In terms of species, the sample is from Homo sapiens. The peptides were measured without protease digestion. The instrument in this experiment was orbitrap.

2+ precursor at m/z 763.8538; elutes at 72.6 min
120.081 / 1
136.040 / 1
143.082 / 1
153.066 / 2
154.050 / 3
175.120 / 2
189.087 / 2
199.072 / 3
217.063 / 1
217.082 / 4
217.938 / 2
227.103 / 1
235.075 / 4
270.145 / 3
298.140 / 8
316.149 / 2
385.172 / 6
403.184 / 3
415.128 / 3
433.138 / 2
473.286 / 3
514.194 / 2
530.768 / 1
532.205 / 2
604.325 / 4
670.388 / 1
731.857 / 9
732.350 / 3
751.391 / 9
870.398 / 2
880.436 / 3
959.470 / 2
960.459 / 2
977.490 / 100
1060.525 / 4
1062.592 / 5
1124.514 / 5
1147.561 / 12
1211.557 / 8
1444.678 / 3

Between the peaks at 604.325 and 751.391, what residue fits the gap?
A residue mass of 147.068, that of phenylalanine (F), matches the observed gap of 147.066.

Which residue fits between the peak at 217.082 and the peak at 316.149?
The separation is 99.067, consistent with valine (V) at residue mass 99.068.

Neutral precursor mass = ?
It is 1525.693 Da, since (m/z − 1.00728) × 2 gives that value.

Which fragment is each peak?
y1+	175.120
y4+	473.286
y5+	604.325
y6+	751.391
y7+	880.436
y8+	977.490
y9+	1124.514
y10+	1211.557
b2+	217.082
b3+	316.149
b4+	403.184
y8-H2O+	959.470
y8-NH3+	960.459
y9-CH4SO+	1060.525
y10-CH4SO+	1147.561
b2-H2O+	199.072
b3-H2O+	298.140
b4-H2O+	385.172
b5-H2O+	532.205
a2+	189.087
precursor-CH4SO++	731.857
SM(ox)-H2O internal	217.063
PE internal	227.103
SM(ox) internal	235.075
imm F	120.081

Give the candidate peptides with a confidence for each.
#1 DTVSM(ox)PEFMANLR (prob. 99%)

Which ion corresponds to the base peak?
Ion y8+ is the peak at m/z 977.490: the last 8 residues (PEFMANLR), charge 1+.

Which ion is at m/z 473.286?
Peak at m/z 473.286, assigned y4+: the last 4 residues (ANLR), charge 1+.

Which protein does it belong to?
Unconventional myosin-Id (MYO1D, O94832), residues 18 to 30.

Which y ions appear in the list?
y1, y4, y5, y6, y7, y8, y9 and y10.